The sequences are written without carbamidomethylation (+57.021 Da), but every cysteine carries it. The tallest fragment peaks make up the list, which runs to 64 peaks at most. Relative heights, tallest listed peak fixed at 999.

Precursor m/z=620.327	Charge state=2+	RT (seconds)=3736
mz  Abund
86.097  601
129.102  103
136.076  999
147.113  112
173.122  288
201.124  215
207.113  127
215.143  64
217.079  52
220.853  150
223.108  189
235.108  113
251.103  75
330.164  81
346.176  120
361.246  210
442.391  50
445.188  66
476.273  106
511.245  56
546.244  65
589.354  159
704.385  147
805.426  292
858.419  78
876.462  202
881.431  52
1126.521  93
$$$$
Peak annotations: 147.11 (y1+ +K), 361.25 (y3+ +TL), 476.27 (y4+ +D), 589.35 (y5+ +L), 704.39 (y6+ +D), 805.43 (y7+ +T), 876.46 (y8+ +A), 201.12 (b2+ +LS), 129.10 (y1-H2O+), 346.18 (b3-H2O+), 207.11 (int. YA-CO), 223.11 (int. SY-CO), 235.11 (int. YA), 251.10 (int. SY), 330.16 (int. TDL), 86.10 (immonium L/I), 136.08 (immonium Y)
Peptide call: LSYATDLDTLK (confidence 0.99)
Modifications: none
Molecular formula: C55H90N12O20
Share of listed intensity explained: 79%
Bonds covered: 8 of 10
From protein: Aminotransferase (aspC, A0A0H2ZNI6)
Protein positions: 370-380
Protein's organism: Streptococcus pneumoniae
Neutral mass: 1238.639 Da
Order taken from the database: L1-S2, T9-L10

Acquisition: Species listed for the study: Streptococcus pneumoniae TIGR4 and Streptococcus pneumoniae D39. The enzyme used for digestion was trypsin. Recorded on Q Exactive HF.